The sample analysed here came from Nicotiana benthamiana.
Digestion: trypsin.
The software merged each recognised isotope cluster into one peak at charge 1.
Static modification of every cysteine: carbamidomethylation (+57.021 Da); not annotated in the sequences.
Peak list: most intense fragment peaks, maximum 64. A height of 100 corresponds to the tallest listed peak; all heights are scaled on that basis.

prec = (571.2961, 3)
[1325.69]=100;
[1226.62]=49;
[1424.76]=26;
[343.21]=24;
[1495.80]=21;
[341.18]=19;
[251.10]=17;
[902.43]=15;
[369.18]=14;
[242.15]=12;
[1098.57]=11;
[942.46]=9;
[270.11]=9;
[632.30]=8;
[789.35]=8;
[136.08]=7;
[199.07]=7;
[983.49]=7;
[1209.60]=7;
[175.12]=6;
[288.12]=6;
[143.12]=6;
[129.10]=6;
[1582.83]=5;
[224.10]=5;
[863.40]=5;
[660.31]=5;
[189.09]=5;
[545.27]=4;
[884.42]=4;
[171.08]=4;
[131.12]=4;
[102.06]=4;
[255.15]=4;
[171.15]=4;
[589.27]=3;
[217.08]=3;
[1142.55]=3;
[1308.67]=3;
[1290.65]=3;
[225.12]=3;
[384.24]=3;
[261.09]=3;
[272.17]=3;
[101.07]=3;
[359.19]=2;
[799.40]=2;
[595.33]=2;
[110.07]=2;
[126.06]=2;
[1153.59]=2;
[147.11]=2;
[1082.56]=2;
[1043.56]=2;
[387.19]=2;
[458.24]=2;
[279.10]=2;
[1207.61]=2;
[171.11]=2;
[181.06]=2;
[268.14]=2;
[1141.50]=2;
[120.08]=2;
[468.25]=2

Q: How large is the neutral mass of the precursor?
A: 1710.866 Da. Working: subtract the proton mass 1.00728 from the m/z, then multiply by 3.

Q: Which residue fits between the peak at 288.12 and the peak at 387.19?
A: The spacing comes out at 99.07. That corresponds to valine (V), residue mass 99.07.

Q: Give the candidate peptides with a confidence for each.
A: ESAVVQRPNVSSDAPR (confidence 0.99)

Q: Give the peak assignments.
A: 1325.69 y12; 1226.62 y11; 1424.76 y13; 343.21 y3; 1495.80 y14; 369.18 b4-H2O; 1098.57 y10; 942.46 y9; 270.11 b3-H2O; 632.30 y6; 199.07 b2-H2O; 1209.60 y11-NH3; 175.12 y1; 288.12 b3; 143.12 internal-AV-CO; 1582.83 y15; 189.09 a2; 545.27 y5; 102.06 a1; 255.15 y2-NH3; 217.08 b2; 1308.67 y12-NH3; 384.24 internal-VQR; 272.17 y2; 101.07 immonium Q; 359.19 a4; 387.19 b4; 458.24 y4; 171.11 internal-AV; 468.25 b5-H2O

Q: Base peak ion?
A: m/z 1325.69 represents y12, namely the last 12 residues (VQRPNVSSDAPR), charge 1+.

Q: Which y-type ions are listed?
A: y1, y2, y3, y4, y5, y6, y9, y10, y11, y12, y13, y14 and y15.